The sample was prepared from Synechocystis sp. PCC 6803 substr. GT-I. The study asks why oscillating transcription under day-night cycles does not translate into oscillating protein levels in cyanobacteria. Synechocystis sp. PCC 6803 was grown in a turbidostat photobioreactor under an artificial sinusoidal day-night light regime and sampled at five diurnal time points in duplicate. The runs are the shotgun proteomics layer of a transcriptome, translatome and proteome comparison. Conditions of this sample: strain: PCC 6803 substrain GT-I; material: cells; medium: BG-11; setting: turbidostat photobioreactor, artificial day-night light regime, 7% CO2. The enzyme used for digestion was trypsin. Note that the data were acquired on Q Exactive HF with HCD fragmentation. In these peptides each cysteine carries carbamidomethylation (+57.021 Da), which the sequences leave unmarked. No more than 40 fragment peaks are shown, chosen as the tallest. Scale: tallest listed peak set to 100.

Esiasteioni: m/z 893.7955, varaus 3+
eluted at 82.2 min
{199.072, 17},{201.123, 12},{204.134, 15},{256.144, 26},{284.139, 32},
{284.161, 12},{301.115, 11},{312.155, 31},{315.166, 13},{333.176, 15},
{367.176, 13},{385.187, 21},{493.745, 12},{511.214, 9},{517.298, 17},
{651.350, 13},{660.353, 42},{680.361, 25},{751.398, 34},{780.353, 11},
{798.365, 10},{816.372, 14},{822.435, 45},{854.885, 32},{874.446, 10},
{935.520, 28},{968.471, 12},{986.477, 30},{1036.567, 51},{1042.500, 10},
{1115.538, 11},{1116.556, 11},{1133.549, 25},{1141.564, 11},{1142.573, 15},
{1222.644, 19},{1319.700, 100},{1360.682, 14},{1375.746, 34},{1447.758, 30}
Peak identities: 204.134 y2; 333.176 y3; 517.298 y5; 680.361 y6; 751.398 y7; 822.435 y8; 935.520 y9; 1036.567 y10; 1222.644 y11; 1319.700 y12; 660.353 y12^2; 1447.758 y14; 816.372 b8; 986.477 b10; 1133.549 b11; 1360.682 b14; 315.166 y3-H2O; 651.350 y12-H2O^2; 511.214 b5-H2O; 798.365 b8-H2O; 968.471 b10-H2O; 1115.538 b11-H2O; 201.123 a2; 256.144 int. PW-CO; 284.139 int. PW; 301.115 int. GN[Deamidated]Q; 367.176 int. PWT-H2O; 385.187 int. PWT
Leading candidate: EVGN[Deamidated]QSTVLGFVGAPWTLAAYAIEGK (prob. 0.80) / EVGNQ[Deamidated]STVLGFVGAPWTLAAYAIEGK (prob. 0.15)
These differ only in where the modification sits.
Organism: Synechocystis sp. | Neutral mass: 2678.365 Da